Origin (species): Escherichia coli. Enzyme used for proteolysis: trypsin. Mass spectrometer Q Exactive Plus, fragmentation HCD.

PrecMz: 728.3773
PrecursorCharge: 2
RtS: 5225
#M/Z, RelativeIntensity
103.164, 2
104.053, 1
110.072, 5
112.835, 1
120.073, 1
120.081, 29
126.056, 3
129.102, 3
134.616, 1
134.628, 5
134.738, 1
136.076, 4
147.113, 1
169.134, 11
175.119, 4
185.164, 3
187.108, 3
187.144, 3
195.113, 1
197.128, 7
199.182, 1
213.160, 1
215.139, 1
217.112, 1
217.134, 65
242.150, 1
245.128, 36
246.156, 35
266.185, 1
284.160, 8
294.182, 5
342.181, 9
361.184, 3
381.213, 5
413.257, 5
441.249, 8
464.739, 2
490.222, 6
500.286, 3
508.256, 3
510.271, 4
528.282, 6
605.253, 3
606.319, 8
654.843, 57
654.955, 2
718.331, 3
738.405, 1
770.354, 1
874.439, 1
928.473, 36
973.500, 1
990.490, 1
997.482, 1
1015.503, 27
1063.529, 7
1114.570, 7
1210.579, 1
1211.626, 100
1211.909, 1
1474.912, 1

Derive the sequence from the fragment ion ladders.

Precursor at m/z 728.3773 and 2+, hence neutral mass 1454.740 Da.

y ladder, read from the C-terminal end, beginning with water plus a proton (19.018):
y1 175.119: +156.101 = R
y2 246.156: +71.037 = A
y3 361.184: +115.028 = D
y4 490.222: +129.038 = E
y5 605.253: +115.031 = D
y6 718.331: +113.078 = L/I
y8 928.473: +210.142 = possibly L/I + P
y9 1015.503: +87.030 = S
y10 1114.570: +99.067 = V
y11 1211.626: +97.056 = P
From: last y ion; to: whole peptide (MH+); difference: 244.12 = possibly F + P, or L/I + M

b ladder as read from the N-terminus, with a proton (1.007) as the base:
b2 245.128: +244.121 = possibly F + P, or L/I + M
b3 342.181: +97.053 = P
b4 441.249: +99.068 = V
b5 528.282: +87.033 = S

Combined: <gap 244.121>PVS<gap 210.142>LDEDAR. These steps give only the mass of each gap. Mass does not tell L from I, so L stands for either.

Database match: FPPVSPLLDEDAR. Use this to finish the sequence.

244.121 Da is FP, whose residues add up to 244.121.
210.142 Da is PL, whose residues add up to 210.137.
The whole peptide comes to 1454.741 Da, against 1454.740 measured.

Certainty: 0.99
Marked peaks: 1211.626 -> y11, 217.134 -> a2, 654.843 -> y12++, 928.473 -> y8, 245.128 -> b2, 246.156 -> y2, 120.081 -> imm. F, 1015.503 -> y9, 169.134 -> internal PV-CO, 342.181 -> b3, 441.249 -> b4, 284.160 -> internal PVS, 606.319 -> y11++, 1114.570 -> y10, 197.128 -> internal PV, 528.282 -> b5, 490.222 -> y4, 381.213 -> internal PPVS, 413.257 -> a4, 294.182 -> internal PPV, 175.119 -> y1, 510.271 -> b5-H2O, 508.256 -> y9++, 718.331 -> y6, 500.286 -> a5, 361.184 -> y3, 605.253 -> y5, 187.108 -> internal VS, 464.739 -> y8++, 195.113 -> internal PP